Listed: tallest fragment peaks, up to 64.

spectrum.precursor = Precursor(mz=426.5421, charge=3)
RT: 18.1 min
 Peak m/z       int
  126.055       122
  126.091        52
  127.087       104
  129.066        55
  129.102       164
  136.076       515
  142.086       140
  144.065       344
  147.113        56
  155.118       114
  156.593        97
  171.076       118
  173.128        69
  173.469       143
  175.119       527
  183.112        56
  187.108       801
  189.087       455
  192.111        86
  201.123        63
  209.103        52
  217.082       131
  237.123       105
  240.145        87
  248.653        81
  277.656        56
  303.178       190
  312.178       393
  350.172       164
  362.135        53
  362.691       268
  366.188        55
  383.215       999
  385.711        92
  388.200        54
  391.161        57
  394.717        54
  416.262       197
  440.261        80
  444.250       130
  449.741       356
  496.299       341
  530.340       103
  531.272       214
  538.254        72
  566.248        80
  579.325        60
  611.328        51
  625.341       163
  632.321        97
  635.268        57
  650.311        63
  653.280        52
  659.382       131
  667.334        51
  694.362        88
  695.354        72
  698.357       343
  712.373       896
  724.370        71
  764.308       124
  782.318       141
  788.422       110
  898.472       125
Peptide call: DTYK[Carboxymethyl]SEIAHR (fair)
Interpreted peaks:
383.215 → y3
712.373 → y6
175.119 → y1
136.076 → Y immonium
189.087 → a2
312.178 → y2
449.741 → y7 2+
496.299 → y4
531.272 → y8 2+
350.172 → internal YK[Carboxymethyl]
625.341 → y5
782.318 → b6
217.082 → b2
898.472 → y7
764.308 → b6-H2O
156.593 → y2 2+
694.362 → y6-H2O
192.111 → y3 2+
248.653 → y4 2+
566.248 → b4
538.254 → a4
635.268 → b5-H2O
366.188 → y3-NH3
388.200 → y9 3+
362.135 → b3-H2O
209.103 → internal AH
653.280 → b5

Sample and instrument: Taxonomy: Sus scrofa. Conditions of this sample: material: vocal fold; treatment: native (not decellularized). For digestion, trypsin was used. Analysis was carried out on Orbitrap Fusion.